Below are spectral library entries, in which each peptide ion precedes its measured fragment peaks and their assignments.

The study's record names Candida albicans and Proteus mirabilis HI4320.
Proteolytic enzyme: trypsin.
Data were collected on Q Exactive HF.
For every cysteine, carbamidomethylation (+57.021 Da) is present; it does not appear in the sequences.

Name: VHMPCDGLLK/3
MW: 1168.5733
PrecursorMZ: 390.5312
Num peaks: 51
120.081 999
129.102 606 y1-H2O
130.066 57
130.086 419 y1-NH3
133.043 230 immonium C(cam)
136.075 408
143.117 107
147.112 509 y1
149.023 88
158.093 68
166.060 176
173.128 81
175.119 463
182.681 53
199.181 68
201.123 92
203.119 62
207.112 93
209.138 60 a2
215.138 67
220.107 107
233.164 184
237.135 744 b2
244.164 56
246.128 58
249.159 272
258.144 83
260.197 290 y2
261.158 85
262.139 160
267.115 161
269.105 66
275.285 51
279.088 100
286.139 112 DGL internal
302.085 64
302.824 251
319.110 61
338.177 63
368.175 756 b3
375.222 64
394.152 173
430.299 130 y4
451.263 91
455.689 60
488.309 84
520.254 226
545.326 92 y5
546.322 59
667.319 187
863.964 50
Reliability: 99%

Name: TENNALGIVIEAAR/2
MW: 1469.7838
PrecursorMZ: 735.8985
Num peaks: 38
120.081 216
129.103 165
136.076 201
154.622 68
155.082 135
159.091 82
168.843 79
169.098 68
175.119 382 y1
183.149 149
186.088 80 NA internal
188.249 86
190.325 81
197.103 187
201.125 90
203.103 218 a2
206.523 70
211.145 90
212.066 78
214.130 97
218.738 117
221.543 75
229.092 206 NN internal
231.098 246 b2
254.327 77
283.104 100
300.129 164 NNA internal
317.194 158 y3
355.574 73
446.234 131 y4
530.222 171 b5
559.322 105 y5
651.395 286
658.386 385 y6
771.471 161 y7
828.493 999 y8
941.576 572 y9
1012.605 124 y10
Reliability: 99%

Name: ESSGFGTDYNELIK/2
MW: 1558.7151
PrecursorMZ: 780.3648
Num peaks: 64
120.081 999 immonium F
126.055 124
129.103 134 y1-H2O
130.087 176 y1-NH3
136.076 139 immonium Y
145.061 84 SG internal
147.113 248 y1
157.061 44
159.077 46 GT internal
171.077 157
177.102 202 GF-CO internal
181.061 175
187.071 38
189.087 119 a2
199.072 199 b2-H2O
205.098 100 GF internal
214.083 70
217.082 78 b2
240.099 48
243.134 38 EL internal
244.093 104 NE internal
250.082 208
256.092 68 GTD-H2O internal
260.197 182 y2
268.093 193
274.106 38 GTD internal
278.114 70 YN internal
279.107 56
280.095 37
286.102 111 b3-H2O
291.134 44
292.131 39 SGF internal
297.119 62
307.104 45
319.129 63
325.114 239
343.125 175 b4-H2O
351.167 49
357.177 161 NEL internal
373.281 150 y3
393.143 42 DYN internal
407.157 135 YNE internal
462.200 66
475.220 35
480.211 40
502.325 121 y4
520.243 57 YNEL internal
522.182 101 DYNE internal
547.216 41 b6-H2O
616.370 119 y5
623.235 58
635.269 54
645.218 36
662.246 61
663.232 60
680.251 67
748.321 56
775.324 70
793.338 56
894.456 147 y7
995.508 95 y8
1034.504 54
1052.528 328 y9
1256.614 42 y11
Reliability: 99%

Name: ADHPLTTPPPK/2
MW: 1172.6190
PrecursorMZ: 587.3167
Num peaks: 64
126.055 86
129.103 180 y1-H2O
130.086 113 y1-NH3
136.062 66
136.076 121
136.086 72
147.113 169 y1
152.056 111
154.098 80
156.077 222
158.093 210
159.076 79 a2
175.119 592
182.092 70
183.149 125 PL-CO internal
185.093 57
187.071 106 b2
195.112 104 PP internal
199.180 150
211.144 55 PL internal
213.124 61
216.677 91
225.097 59 DH-CO internal
226.155 133 y2-H2O
227.175 87
235.119 205 HP internal
244.166 427 y2
253.094 97 DH internal
269.124 57
278.123 79
281.088 59
284.197 55
287.135 75
294.182 68
306.120 386 b3-H2O
310.176 143
323.208 80 y3-H2O
324.130 480 b3
326.144 98
330.193 58
341.219 753 y3
344.156 294
364.177 77
365.180 157
395.232 56
413.239 51 PLTT internal
421.181 63 b4
438.271 999 y4
438.335 77
457.241 124
466.271 60
474.264 52
510.292 56 PLTTP internal
534.265 83 b5
552.314 122
553.294 51
569.258 236
570.325 176
617.310 90 b6-H2O
674.329 56
700.339 153
718.350 219 b7-H2O
736.365 174 b7
850.500 256 y8
Reliability: 99%

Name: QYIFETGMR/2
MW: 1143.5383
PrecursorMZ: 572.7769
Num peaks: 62
120.081 999 immonium F
129.066 135
129.103 965
130.087 296
136.076 619 immonium Y
141.103 343
143.118 599
147.113 570
157.097 252
158.092 346 y1-NH3
169.098 535
169.134 240
170.046 124
171.113 290
175.119 913 y1
183.149 280
183.632 125
185.166 293
186.089 184
187.109 168
199.108 164
199.181 287
201.123 200
211.144 215
216.098 137
216.743 226
218.150 153
225.098 177
227.176 122
228.134 180
246.124 964
247.107 725
247.187 131
254.151 188
258.145 154
264.136 224 a2
264.593 147
270.180 334
271.180 362
272.179 163
274.119 580 b2-H2O
292.130 215 b2
299.230 132
304.164 157
363.184 357 y3
371.204 175
409.295 249
443.236 155
447.198 135 y4-NH3
464.230 803 y4
475.261 140
540.290 204
593.272 436 y5
700.364 238
740.337 859 y6
761.386 337
764.359 206 b6-H2O
799.429 252
845.453 144
853.432 615 y7
854.417 221
870.458 257
Reliability: 99%